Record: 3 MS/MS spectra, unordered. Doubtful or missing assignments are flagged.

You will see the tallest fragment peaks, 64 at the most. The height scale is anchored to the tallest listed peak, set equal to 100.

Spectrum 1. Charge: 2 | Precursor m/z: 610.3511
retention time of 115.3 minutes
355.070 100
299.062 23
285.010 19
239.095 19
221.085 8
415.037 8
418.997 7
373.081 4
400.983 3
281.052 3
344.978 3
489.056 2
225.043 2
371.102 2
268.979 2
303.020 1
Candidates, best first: unidentified
Observed mass: 1218.688 Da

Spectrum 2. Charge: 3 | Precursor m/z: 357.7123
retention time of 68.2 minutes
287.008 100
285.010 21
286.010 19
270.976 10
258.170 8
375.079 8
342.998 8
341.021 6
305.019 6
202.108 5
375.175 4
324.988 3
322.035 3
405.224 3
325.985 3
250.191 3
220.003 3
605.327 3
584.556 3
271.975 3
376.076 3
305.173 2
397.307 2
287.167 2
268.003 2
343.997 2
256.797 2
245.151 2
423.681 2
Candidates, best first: unassigned
Observed mass: 1070.115 Da

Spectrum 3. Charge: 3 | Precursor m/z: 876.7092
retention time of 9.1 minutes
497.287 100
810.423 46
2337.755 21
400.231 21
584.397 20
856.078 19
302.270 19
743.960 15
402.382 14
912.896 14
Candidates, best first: {"EDGNEEDKENQGDETQGQQPPQR": "toss-up, 60%"}
Observed mass: 2627.106 Da
Identified fragments:
mz,ion
497.287,y4
810.423,y7
400.231,y3

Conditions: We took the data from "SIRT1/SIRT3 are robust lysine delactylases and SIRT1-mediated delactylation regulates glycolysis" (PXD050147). The biological source of the sample is Homo sapiens. The sample: strain: HepG2; material: cells; health: hepatoblastoma; genotype: wild type; extract: lysine lactylation peptide enrichment (pan anti-Kla). enzyme=trypsin. Fragment spectra were generated by HCD and measured on Q Exactive HF.